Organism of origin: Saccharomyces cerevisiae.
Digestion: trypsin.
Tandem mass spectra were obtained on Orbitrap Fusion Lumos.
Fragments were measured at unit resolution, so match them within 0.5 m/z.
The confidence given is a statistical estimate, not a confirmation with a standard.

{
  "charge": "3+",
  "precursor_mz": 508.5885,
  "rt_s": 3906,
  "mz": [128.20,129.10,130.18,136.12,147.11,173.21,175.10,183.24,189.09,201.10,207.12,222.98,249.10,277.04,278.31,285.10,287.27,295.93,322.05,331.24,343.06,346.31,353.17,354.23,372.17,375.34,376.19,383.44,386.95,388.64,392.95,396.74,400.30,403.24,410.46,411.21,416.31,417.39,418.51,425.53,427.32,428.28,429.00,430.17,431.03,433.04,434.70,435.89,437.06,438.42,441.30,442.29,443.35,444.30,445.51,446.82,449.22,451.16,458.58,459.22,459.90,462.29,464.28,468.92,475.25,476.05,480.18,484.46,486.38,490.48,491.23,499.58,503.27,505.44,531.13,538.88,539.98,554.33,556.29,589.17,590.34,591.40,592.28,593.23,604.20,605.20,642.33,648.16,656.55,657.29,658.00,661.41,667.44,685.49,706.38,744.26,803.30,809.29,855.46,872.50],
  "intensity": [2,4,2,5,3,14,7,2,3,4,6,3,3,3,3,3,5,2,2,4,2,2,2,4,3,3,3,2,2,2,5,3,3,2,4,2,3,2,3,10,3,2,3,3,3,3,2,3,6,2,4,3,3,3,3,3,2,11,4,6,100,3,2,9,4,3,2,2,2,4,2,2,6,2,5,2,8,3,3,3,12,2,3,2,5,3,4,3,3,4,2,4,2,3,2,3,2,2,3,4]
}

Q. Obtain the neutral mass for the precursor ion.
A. 1522.744 Da, the result of (m/z minus 1.00728) times 3.

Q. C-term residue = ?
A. It is lysine (K).

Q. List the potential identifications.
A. LSFHS(ph)PNASSIRK 0.95

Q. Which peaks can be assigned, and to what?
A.
147.11 → y1
173.21 → a2
201.10 → b2
416.31 → y3
459.90 → b12+++
590.34 → y5
591.40 → y5 iso1
661.41 → y6
872.50 → y8